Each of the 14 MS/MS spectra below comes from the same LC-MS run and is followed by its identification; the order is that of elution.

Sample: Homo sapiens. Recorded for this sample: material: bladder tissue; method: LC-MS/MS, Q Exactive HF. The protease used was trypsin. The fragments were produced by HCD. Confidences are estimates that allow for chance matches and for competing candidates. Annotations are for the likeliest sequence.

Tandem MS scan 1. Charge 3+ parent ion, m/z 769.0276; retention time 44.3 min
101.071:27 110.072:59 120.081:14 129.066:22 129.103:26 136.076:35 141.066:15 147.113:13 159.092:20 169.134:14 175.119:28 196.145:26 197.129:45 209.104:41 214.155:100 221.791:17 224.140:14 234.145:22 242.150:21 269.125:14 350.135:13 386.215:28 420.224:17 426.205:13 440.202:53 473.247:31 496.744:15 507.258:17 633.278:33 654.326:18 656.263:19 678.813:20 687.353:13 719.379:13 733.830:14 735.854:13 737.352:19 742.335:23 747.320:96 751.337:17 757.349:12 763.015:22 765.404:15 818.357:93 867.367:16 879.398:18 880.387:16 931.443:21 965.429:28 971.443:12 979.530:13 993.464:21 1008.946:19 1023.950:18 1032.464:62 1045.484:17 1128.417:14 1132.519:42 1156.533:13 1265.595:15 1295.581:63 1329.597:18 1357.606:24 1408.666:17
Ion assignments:
mz,ion
175.119,y1 +R
386.215,y3 +PN
473.247,y4 +S
633.278,y5 +C[+57.0215]
747.320,y6 +N
818.357,y7 +A
931.443,y8 +L
1045.484,y9 +N
1132.519,y10 +S
1295.581,y11 +Y
1408.666,y12 +I
1032.464,y18(2+)
242.150,b2 +QI
1023.950,y18-NH3(2+)
224.140,b2-H2O
742.335,b7-H2O
879.398,b8-H2O
880.387,b8-NH3
440.202,b8-H2O(2+)
993.464,b9-NH3
496.744,b9-H2O(2+)
1156.533,b10-NH3
1357.606,b12-NH3
678.813,b12-H2O(2+)
735.854,b13-NH3(2+)
101.071,a1
214.155,a2
110.072,imm H
136.076,imm Y
Potential peptides:
1) QISESTNHIYSNLANC[+57.0215]SPNR: 0.99
Monoisotopic mass: 2304.0553 Da; Taxon: Homo sapiens; Observed mass: 2304.061 Da; Order taken from the database: Q1-I2, S3-H8, P18-N19

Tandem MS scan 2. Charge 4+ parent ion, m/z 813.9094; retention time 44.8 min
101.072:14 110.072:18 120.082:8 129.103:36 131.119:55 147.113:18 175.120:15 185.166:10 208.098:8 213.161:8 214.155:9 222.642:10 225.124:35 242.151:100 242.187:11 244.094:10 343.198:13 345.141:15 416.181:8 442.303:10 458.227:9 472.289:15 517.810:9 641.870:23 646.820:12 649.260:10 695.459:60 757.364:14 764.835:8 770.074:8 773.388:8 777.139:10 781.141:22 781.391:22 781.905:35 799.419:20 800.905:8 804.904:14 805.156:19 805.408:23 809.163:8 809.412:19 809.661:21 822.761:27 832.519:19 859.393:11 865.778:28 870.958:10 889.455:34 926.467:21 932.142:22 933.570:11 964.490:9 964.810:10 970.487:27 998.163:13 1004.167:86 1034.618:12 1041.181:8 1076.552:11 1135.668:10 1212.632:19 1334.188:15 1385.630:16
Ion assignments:
mz,ion
147.113,y1 +K
442.303,y4 +PVV
695.459,y6 +PR
832.519,y7 +H
933.570,y8 +T
1034.618,y9 +T
517.810,y9(2+)
1135.668,y10 +T
641.870,y11(2+) +F
870.958,y16(2+)
1076.552,y19(2+) +PQW
770.074,y20(3+) +R
822.761,y22(3+) +AS
865.778,y23(3+) +E
889.455,y24(3+) +A
932.142,y25(3+) +Q
970.487,y26(3+) +D
1004.167,y27(3+) +T
242.151,b2 +LQ
343.198,b3 +T
458.227,b4 +D
129.103,y1-H2O
225.124,b2-NH3
214.155,a2
809.163,precursor-H2O(4+)
809.412,precursor-NH3(4+)
244.094,internal DQ
345.141,internal QTD
416.181,internal TDQA
101.072,imm Q
110.072,imm H
120.082,imm F
809.661,precursor-NH3(4+) 13C
Potential peptides:
1) LQTDQAEASRPQWGTQGDFTTTHPRPVVK picked at isotope +1: 0.85
Monoisotopic mass: 3250.6119 Da; Taxon: Homo sapiens; Observed mass: 3251.608 Da (M+1 peak); Order taken from the database: L1-Q2, A8-S9, P11-W13, G14-D18, P24-R25, P26-V28

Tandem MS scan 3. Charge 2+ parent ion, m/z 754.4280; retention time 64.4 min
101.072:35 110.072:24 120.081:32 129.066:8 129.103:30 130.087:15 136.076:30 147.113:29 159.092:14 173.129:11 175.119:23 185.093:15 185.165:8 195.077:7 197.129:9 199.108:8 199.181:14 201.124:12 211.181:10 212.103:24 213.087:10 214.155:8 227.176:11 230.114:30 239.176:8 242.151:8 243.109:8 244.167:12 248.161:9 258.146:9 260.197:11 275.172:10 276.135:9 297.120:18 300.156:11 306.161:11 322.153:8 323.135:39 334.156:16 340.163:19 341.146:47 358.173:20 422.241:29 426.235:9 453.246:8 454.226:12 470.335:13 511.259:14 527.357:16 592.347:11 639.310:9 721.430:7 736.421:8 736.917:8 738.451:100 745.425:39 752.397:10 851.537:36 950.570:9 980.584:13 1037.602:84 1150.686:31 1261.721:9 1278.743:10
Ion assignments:
mz,ion
147.113,y1 +K
260.197,y2 +L
470.335,y4 +PL
527.357,y5 +G
738.451,y7 +PN
851.537,y8 +L
980.584,y9 +E
1037.602,y10 +G
1150.686,y11 +L
1278.743,y12 +Q
230.114,b2 +QT
358.173,b3 +Q
129.103,y1-H2O
130.087,y1-NH3
721.430,y7-NH3
1261.721,y12-NH3
212.103,b2-H2O
213.087,b2-NH3
340.163,b3-H2O
341.146,b3-NH3
453.246,b4-H2O
454.226,b4-NH3
639.310,b6-H2O
752.397,b7-H2O
101.072,a1
745.425,precursor-H2O(2+)
199.181,internal LL-CO
214.155,internal QL-CO
227.176,internal LL
242.151,internal QL
300.156,internal LGE
592.347,internal PNGPLL
Potential peptides:
1) QTQLGELPNGPLLK: 0.99
Monoisotopic mass: 1506.8406 Da; Taxon: Homo sapiens; Observed mass: 1506.841 Da; Order taken from the database: Q1-T2, P8-N9, P11-L12

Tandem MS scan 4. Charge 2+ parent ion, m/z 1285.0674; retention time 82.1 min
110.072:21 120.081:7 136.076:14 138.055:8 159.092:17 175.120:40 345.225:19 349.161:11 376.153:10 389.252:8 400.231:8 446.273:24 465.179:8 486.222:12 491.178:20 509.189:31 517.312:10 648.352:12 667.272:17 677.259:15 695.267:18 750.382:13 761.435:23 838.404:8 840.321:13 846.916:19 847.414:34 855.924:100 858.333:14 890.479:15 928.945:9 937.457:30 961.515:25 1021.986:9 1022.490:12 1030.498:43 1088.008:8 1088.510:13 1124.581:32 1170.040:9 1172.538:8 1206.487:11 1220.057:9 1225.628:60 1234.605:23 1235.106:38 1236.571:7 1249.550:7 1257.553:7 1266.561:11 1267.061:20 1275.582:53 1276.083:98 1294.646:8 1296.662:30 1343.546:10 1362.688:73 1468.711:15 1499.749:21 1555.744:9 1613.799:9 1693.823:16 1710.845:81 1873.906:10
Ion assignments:
mz,ion
175.120,y1 +R
389.252,y3 +TL
517.312,y4 +Q
648.352,y5 +M
761.435,y6 +L
890.479,y7 +E
961.515,y8 +A
1124.581,y9 +Y
1225.628,y10 +T
1362.688,y11 +H
1499.749,y12 +H
750.382,y12(2+)
1613.799,y13 +N
1710.845,y14 +P
855.924,y14(2+)
1873.906,y15 +Y
937.457,y15(2+)
1030.498,y16(2+) +W
1088.008,y17(2+) +D
1220.057,y19(2+) +TY
509.189,b4
695.267,b5 +W
858.333,b6 +Y
1206.487,b9 +PNH
1343.546,b10 +H
1693.823,y14-NH3
846.916,y14-H2O(2+)
847.414,y14-NH3(2+)
928.945,y15-NH3(2+)
1021.986,y16-NH3(2+)
376.153,b3-H2O
491.178,b4-H2O
677.259,b5-H2O
840.321,b6-H2O
667.272,a5
1275.582,precursor-H2O(2+)
1276.083,precursor-NH3(2+)
349.161,internal PNH
465.179,internal YDW
486.222,internal PNHH
110.072,imm H
136.076,imm Y
159.092,imm W
1022.490,y16-NH3(2+) 13C
1088.510,y17(2+) 13C
Potential peptides:
1) ETYDWYPNHHTYAELMQTLR picked at isotope +1: 0.90
Monoisotopic mass: 2567.1540 Da; Taxon: Homo sapiens; Observed mass: 2568.120 Da (M+1 peak); Order taken from the database: T2-Y3, T18-L19

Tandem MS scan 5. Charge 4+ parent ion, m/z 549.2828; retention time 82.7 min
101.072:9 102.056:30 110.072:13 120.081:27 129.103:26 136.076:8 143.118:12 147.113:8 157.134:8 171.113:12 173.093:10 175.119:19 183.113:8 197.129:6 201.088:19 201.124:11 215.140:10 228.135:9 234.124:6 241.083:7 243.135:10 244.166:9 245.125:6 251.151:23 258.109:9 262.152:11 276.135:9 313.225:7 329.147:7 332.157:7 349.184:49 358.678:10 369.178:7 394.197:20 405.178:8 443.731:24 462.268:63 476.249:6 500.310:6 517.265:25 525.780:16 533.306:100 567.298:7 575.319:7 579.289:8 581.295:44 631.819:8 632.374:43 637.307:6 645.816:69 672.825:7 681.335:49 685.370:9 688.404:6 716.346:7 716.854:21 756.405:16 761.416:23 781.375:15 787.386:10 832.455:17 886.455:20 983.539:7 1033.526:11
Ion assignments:
mz,ion
175.119,y1 +R
262.152,y2 +S
349.184,y3 +S
462.268,y4 +L
533.306,y5 +A
632.374,y6 +V
761.416,y7 +E
832.455,y8 +A
251.151,b2 +LH
579.289,b5 +DNV
716.346,b6 +H
358.678,b6(2+)
787.386,b7 +A
394.197,b7(2+)
886.455,b8 +V
443.731,b8(2+)
1033.526,b9 +F
517.265,b9(2+)
581.295,b10(2+) +Q
645.816,b11(2+) +E
681.335,b12(2+) +A
716.854,b13(2+) +A
781.375,b14(2+) +E
245.125,y2-NH3
332.157,y3-NH3
637.307,b11-NH3(2+)
672.825,b12-NH3(2+)
143.118,internal AV-CO
171.113,internal AV
173.093,internal EA-CO
183.113,internal LS-H2O
201.088,internal EA
201.124,internal LS
258.109,internal QE
276.135,internal FQ
329.147,internal DNV
405.178,internal FQE
101.072,imm Q
102.056,imm E
110.072,imm H
120.081,imm F
Potential peptides:
1) LHDNVHAVFQEAAEVALSSR picked at isotope +1: 0.90
Monoisotopic mass: 2192.0974 Da; Taxon: Homo sapiens; Observed mass: 2193.102 Da (M+1 peak); Order taken from the database: L1-H2, D3-V5

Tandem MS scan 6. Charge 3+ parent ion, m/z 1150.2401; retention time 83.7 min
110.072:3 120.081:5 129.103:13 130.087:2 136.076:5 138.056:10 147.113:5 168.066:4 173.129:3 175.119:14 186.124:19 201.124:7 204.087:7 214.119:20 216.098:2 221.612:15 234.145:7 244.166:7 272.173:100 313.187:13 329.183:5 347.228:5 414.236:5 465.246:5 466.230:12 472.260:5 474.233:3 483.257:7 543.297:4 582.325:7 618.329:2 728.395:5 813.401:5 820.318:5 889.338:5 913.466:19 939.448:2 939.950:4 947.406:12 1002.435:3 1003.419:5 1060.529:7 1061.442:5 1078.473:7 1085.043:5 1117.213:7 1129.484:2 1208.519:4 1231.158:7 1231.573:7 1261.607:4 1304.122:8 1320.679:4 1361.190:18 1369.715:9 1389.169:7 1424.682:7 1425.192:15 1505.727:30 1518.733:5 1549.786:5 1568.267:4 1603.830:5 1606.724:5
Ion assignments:
mz,ion
175.119,y1 +R
272.173,y2 +P
474.233,y4 +SD
1078.473,y10
939.448,y17(2+)
1304.122,y24(2+)
1389.169,y26(2+) +GL
1424.682,y27(2+) +A
1568.267,y30(2+) +TSV
214.119,b2 +NV
313.187,b3 +V
414.236,b4 +T
728.395,b8
1061.442,y10-NH3
483.257,b5-H2O
582.325,b6-H2O
186.124,a2
173.129,internal VT-CO
201.124,internal VT
216.098,internal SQ
329.183,internal ISQ
110.072,imm H
120.081,imm F
939.950,y17(2+) 13C
1425.192,y27(2+) 13C
Potential peptides:
1) NVVTSVAGLSAQDISQPLQNSFIHTGHGDSDPR picked at isotope +1: 0.90
Monoisotopic mass: 3446.6815 Da; Taxon: Homo sapiens; Observed mass: 3447.698 Da (M+1 peak); Order taken from the database: N1-V2, S5-V6, S10-Q16, P17-I23, H24-D29, S30-D31

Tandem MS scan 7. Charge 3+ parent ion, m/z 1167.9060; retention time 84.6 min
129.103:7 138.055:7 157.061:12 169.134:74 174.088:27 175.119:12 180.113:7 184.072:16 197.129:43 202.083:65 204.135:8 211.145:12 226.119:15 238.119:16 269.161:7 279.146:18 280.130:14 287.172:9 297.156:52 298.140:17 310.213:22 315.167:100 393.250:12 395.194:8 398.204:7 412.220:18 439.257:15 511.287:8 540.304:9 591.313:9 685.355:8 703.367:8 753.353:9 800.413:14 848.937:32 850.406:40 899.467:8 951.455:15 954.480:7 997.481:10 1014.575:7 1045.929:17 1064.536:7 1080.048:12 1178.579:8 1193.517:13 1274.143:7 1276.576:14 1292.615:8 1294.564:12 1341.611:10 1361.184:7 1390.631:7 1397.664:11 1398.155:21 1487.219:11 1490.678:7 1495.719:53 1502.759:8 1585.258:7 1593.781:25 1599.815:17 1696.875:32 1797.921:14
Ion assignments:
mz,ion
204.135,y2 +GK
753.353,y6
850.406,y7 +P
951.455,y8 +T
1064.536,y9 +L
1178.579,y10 +N
1292.615,y11 +N
703.367,y12(2+) +L
1502.759,y13 +P
1599.815,y14 +P
800.413,y14(2+)
1696.875,y15 +P
848.937,y15(2+)
1797.921,y16 +T
899.467,y16(2+)
1276.576,y22(2+)
1397.664,y24(2+) +LE
1495.719,y26(2+) +PV
1593.781,y28(2+) +PV
202.083,b2 +NS
315.167,b3 +L
412.220,b4 +P
511.287,b5 +V
129.103,y1-H2O
1487.219,y26-NH3(2+)
1585.258,y28-NH3(2+)
184.072,b2-H2O
297.156,b3-H2O
298.140,b3-NH3
395.194,b4-NH3
591.313,b6-NH3
174.088,a2
287.172,a3
169.134,internal PV-CO
197.129,internal PV
211.145,internal LP
310.213,internal LPV
393.250,internal PVPV
439.257,internal PVLE
540.304,internal PVLET
1398.155,y24(2+) 13C
Potential peptides:
1) NSLPVPVLETYNTC[+57.0215]DTPPPLNNLTPYRDDGK picked at isotope +1: 0.90
Monoisotopic mass: 3499.6929 Da; Taxon: Homo sapiens; Observed mass: 3500.696 Da (M+1 peak); Order taken from the database: N1-S2, P6-V7, L8-E9, T10-D15, Y26-D29, G30-K31

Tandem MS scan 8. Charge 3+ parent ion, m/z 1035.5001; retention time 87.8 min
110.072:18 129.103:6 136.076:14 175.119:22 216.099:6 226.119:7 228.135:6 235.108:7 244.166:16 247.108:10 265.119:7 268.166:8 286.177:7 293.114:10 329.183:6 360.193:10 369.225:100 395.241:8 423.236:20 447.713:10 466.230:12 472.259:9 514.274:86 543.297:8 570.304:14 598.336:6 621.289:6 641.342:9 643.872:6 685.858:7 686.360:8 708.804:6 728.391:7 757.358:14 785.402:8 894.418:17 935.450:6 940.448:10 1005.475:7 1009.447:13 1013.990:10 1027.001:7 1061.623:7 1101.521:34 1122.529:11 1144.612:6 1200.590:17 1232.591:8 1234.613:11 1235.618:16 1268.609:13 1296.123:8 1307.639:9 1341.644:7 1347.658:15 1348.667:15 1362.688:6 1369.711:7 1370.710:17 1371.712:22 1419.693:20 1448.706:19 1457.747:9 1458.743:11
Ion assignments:
mz,ion
175.119,y1 +R
514.274,y4 +PNQ
757.358,y7 +GAD
894.418,y8 +H
447.713,y8(2+)
1009.447,y9 +D
1122.529,y10 +L
1235.618,y11 +L
1232.591,y22(2+)
1341.644,y24(2+) +FA
940.448,y25(3+) +H
286.177,b3 +TAL
423.236,b4 +H
570.304,b5 +F
641.342,b6 +A
708.804,b13(2+)
935.450,b17(2+)
1296.123,b24(2+)
1458.743,y13-H2O
268.166,b3-H2O
395.241,a4
110.072,imm H
Potential peptides:
1) TALHFASC[+57.0215]NGNDQIVQLLLDHGADPNQR: 0.90
Monoisotopic mass: 3103.4894 Da; Taxon: Homo sapiens; Observed mass: 3103.478 Da; Order taken from the database: T1-L3, S7-Q13, I14-L17, G22-D24, P25-Q27

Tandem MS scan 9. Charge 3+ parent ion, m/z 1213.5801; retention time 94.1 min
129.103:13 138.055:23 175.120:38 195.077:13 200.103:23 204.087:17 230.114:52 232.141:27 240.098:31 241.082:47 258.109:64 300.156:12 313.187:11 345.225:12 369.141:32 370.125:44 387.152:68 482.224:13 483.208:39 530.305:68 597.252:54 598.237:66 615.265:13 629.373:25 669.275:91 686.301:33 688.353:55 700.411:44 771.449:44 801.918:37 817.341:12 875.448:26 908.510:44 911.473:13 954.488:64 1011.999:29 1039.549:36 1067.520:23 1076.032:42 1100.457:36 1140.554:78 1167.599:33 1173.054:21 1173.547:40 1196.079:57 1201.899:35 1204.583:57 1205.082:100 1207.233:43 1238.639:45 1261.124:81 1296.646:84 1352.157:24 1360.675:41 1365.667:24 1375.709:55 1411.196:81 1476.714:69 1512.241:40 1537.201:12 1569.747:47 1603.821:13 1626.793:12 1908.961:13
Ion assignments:
mz,ion
175.120,y1 +R
232.141,y2 +G
345.225,y3 +L
530.305,y5 +GQ
629.373,y6 +V
700.411,y7 +A
771.449,y8 +A
908.510,y9 +H
1039.549,y10 +M
1167.599,y11 +Q
1238.639,y12 +A
1375.709,y13 +H
688.353,y13(2+)
801.918,y16(2+) +GAV
875.448,y17(2+) +F
954.488,y19(2+) +SA
1011.999,y20(2+) +D
1076.032,y21(2+) +Q
1140.554,y22(2+) +E
1204.583,y23(2+) +Q
1261.124,y24(2+) +L
1296.646,y25(2+) +A
1360.675,y26(2+) +Q
1411.196,y27(2+) +T
1476.714,y28(2+) +M
1512.241,y29(2+) +A
1569.747,y30(2+) +D
258.109,b2 +QE
387.152,b3 +E
615.265,b5 +LD
686.301,b6 +A
817.341,b7 +M
1067.520,y21-NH3(2+)
1196.079,y23-NH3(2+)
1352.157,y26-NH3(2+)
240.098,b2-H2O
241.082,b2-NH3
369.141,b3-H2O
370.125,b3-NH3
482.224,b4-H2O
483.208,b4-NH3
597.252,b5-H2O
598.237,b5-NH3
669.275,b6-NH3
1100.457,b10-NH3
230.114,a2
1207.233,precursor-H2O(3+)
200.103,internal QA
300.156,internal LDA
313.187,internal QAL
1205.082,y23(2+) 13C
Potential peptides:
1) QEELDAMTQALQEQDSAFGAVHAQMHAAVGQLGR picked at isotope +1: 0.90
Monoisotopic mass: 3636.7049 Da; Taxon: Homo sapiens; Observed mass: 3637.718 Da (M+1 peak); Order taken from the database: Q1-E2, S16-A17, G19-V21, G30-Q31

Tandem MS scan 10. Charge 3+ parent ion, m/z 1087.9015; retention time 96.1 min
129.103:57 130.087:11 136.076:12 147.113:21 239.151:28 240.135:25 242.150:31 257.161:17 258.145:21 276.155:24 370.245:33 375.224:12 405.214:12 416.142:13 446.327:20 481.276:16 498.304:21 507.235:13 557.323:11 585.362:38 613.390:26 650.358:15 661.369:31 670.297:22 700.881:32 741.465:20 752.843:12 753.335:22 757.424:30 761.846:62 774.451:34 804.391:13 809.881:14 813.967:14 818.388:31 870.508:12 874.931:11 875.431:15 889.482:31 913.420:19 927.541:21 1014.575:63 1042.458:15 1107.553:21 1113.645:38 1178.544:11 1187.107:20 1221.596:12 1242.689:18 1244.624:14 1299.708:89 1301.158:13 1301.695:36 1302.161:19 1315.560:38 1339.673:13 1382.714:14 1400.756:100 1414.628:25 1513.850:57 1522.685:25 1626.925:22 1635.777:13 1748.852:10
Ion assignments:
mz,ion
147.113,y1 +K
276.155,y2 +E
375.224,y3 +V
585.362,y5 +PL
741.465,y6 +R
927.541,y7 +W
1014.575,y8 +S
1113.645,y9 +V
557.323,y9(2+)
1242.689,y10 +E
1299.708,y11 +G
650.358,y11(2+)
1400.756,y12 +T
700.881,y12(2+)
1513.850,y13 +L
757.424,y13(2+)
1626.925,y14 +L
813.967,y14(2+)
870.508,y15(2+) +L
1187.107,y21(2+)
1244.624,y22(2+) +D
1301.158,y23(2+) +L
257.161,b2 +KQ
370.245,b3 +I
498.304,b4 +Q
661.369,b5 +Y
774.451,b6 +L
889.482,b7 +D
1107.553,b9 +SM
1221.596,b10 +N
1522.685,b13 +GED
761.846,b13(2+)
1635.777,b14 +L
818.388,b14(2+)
1748.852,b15 +L
874.931,b15(2+)
129.103,y1-H2O
130.087,y1-NH3
258.145,y2-H2O
239.151,b2-H2O
240.135,b2-NH3
481.276,b4-NH3
752.843,b13-H2O(2+)
753.335,b13-NH3(2+)
809.881,b14-NH3(2+)
242.150,internal QI
405.214,internal IQY
416.142,internal NGED
136.076,imm Y
875.431,b15(2+) 13C
Potential peptides:
1) KQIQYLDSMNGEDLLLTGEVSWRPLVEK: 0.99
Monoisotopic mass: 3260.6751 Da; Taxon: Homo sapiens; Observed mass: 3260.683 Da; Order taken from the database: K1-Q2, S8-M9, G11-D13, P24-L25

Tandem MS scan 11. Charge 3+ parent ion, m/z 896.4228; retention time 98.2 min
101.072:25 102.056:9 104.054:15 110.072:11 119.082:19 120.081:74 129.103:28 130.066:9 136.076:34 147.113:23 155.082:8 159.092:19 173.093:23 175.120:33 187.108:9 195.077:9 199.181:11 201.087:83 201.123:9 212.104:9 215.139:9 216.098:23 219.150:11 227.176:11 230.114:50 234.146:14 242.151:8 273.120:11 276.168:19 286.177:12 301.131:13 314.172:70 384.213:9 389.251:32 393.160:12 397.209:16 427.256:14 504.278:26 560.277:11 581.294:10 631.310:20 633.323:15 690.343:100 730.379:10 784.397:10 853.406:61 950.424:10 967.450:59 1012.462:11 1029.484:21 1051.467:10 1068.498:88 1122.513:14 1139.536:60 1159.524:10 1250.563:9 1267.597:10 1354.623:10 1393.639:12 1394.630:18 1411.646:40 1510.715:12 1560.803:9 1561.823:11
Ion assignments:
mz,ion
175.120,y1 +R
276.168,y2 +T
389.251,y3 +L
504.278,y4 +D
633.323,y5 +E
690.343,y6 +G
853.406,y7 +Y
967.450,y8 +N
1068.498,y9 +T
1139.536,y10 +A
1267.597,y11 +Q
1354.623,y12 +S
1411.646,y13 +G
1510.715,y14 +V
201.087,b2 +AE
314.172,b3 +I
427.256,b4 +L
784.397,b7 +GNW
1029.484,b9 +NM
950.424,y8-NH3
1051.467,y9-NH3
1122.513,y10-NH3
1250.563,y11-NH3
1393.639,y13-H2O
1394.630,y13-NH3
581.294,b6-NH3
1012.462,b9-NH3
1159.524,b10-NH3
173.093,a2
286.177,a3
199.181,internal IL-CO
215.139,internal LT
216.098,internal SQ
227.176,internal IL
273.120,internal GSQ
301.131,internal NW
393.160,internal NMF
101.072,imm Q
102.056,imm E
104.054,imm M
120.081,imm F
136.076,imm Y
159.092,imm W
Potential peptides:
1) AEILGNWNMFVGSQATNYGEDLTR picked at isotope +1: 0.90
Monoisotopic mass: 2685.2493 Da; Taxon: Homo sapiens; Observed mass: 2686.247 Da (M+1 peak); Order taken from the database: A1-E2, G5-W7, N8-M9

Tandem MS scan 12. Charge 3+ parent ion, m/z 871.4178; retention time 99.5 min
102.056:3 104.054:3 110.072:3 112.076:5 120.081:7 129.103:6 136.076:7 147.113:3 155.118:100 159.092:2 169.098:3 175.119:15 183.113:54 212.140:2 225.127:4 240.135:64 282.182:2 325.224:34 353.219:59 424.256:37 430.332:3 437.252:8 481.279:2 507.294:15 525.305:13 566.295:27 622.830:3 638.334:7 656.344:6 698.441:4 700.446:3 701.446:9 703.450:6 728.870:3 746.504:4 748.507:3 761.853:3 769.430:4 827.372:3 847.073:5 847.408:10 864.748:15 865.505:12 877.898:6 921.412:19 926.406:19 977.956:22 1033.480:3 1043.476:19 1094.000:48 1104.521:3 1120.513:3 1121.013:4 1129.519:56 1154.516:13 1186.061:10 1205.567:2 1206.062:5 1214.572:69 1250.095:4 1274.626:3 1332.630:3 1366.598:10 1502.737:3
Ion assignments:
mz,ion
175.119,y1 +R
437.252,y3 +YV
566.295,y4 +E
926.406,y7 +NMD
1154.516,y9 +ID
1366.598,y11 +PD
761.853,y12(2+) +R
827.372,y13(2+) +M
877.898,y14(2+) +T
921.412,y15(2+) +S
977.956,y16(2+) +I
1043.476,y17(2+) +M
1094.000,y18(2+) +T
1129.519,y19(2+) +A
1186.061,y20(2+) +L
1214.572,y21(2+) +G
1250.095,y22(2+) +A
1120.513,y19-H2O(2+)
1121.013,y19-NH3(2+)
1205.567,y21-H2O(2+)
1206.062,y21-NH3(2+)
102.056,imm E
104.054,imm M
136.076,imm Y
Potential peptides:
1) [+42.0106]-AAGLATMISTMRPDIDNMDEYVR: 0.90
Monoisotopic mass: 2611.2080 Da; Taxon: Homo sapiens; Observed mass: 2611.232 Da; Order taken from the database: P13-D14, I15-D16, N17-D19, Y21-V22

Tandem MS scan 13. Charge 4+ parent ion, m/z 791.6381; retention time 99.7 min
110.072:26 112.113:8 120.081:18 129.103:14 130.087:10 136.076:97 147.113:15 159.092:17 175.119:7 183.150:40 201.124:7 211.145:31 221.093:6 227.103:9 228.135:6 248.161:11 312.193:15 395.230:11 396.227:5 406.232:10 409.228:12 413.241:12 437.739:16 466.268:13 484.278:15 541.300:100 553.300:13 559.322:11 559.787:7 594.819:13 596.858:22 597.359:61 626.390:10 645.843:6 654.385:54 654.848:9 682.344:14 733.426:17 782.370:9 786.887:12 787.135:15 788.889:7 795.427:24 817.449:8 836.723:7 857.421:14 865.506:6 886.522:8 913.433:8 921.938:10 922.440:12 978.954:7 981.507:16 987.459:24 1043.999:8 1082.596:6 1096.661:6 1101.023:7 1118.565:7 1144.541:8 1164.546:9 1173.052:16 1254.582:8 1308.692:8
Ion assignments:
mz,ion
147.113,y1 +K
248.161,y2 +T
406.232,y4 +SA
553.300,y5 +F
682.344,y6 +E
795.427,y7 +L
981.507,y8 +W
1118.565,y9 +H
559.787,y9(2+)
788.889,y13(2+)
857.421,y14(2+) +H
921.938,y15(2+) +E
987.459,y16(2+) +M
1043.999,y17(2+) +L
1101.023,y18(2+) +N
1144.541,y19(2+) +S
1173.052,y20(2+) +G
782.370,y20(3+)
1254.582,y21(2+) +Y
836.723,y21(3+)
129.103,y1-H2O
130.087,y1-NH3
913.433,y15-NH3(2+)
978.954,y16-NH3(2+)
1164.546,y20-NH3(2+)
787.135,precursor-H2O(4+)
221.093,internal YG
228.135,internal NL
110.072,imm H
120.081,imm F
136.076,imm Y
159.092,imm W
922.440,y15(2+) 13C
Potential peptides:
1) [+42.0106]-VATTAGLYGSNLMEHTEIDHWLEFSATK: 0.90
Monoisotopic mass: 3162.4968 Da; Taxon: Homo sapiens; Observed mass: 3162.523 Da; Order taken from the database: V1-L7, T16-D19, S25-A26

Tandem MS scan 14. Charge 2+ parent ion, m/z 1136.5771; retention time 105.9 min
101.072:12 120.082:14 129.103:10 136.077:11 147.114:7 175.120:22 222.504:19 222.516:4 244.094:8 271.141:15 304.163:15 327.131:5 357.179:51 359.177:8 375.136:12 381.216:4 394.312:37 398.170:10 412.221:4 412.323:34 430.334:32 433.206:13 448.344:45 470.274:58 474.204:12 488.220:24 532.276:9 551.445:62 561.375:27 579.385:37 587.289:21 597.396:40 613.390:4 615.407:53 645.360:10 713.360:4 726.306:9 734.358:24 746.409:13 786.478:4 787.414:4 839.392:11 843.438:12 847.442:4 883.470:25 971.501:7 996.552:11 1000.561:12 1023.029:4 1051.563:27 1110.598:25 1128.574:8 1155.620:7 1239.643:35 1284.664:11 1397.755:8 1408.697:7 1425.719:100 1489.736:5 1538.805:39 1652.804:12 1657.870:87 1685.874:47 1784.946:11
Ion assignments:
mz,ion
175.120,y1 +R
304.163,y2 +E
433.206,y3 +E
532.276,y4 +V
645.360,y5 +L
746.409,y6 +T
883.470,y7 +H
996.552,y8 +I
1110.598,y9 +N
1239.643,y10 +E
1425.719,y11 +W
713.360,y11(2+)
1538.805,y12 +I
1685.874,y13 +F
843.438,y13(2+)
1784.946,y14 +V
357.179,b3 +LDQ
488.220,b4 +M
587.289,b5 +V
734.358,b6 +F
847.442,b7 +I
1408.697,y11-NH3
244.094,internal DQ
359.177,internal QMV
375.136,internal DQM
474.204,internal DQMV
101.072,imm Q
120.082,imm F
Potential peptides:
1) LDQMVFIWENIHTLVEER: 0.99
Monoisotopic mass: 2271.1358 Da; Taxon: Homo sapiens; Observed mass: 2271.140 Da; Order taken from the database: L1-Q3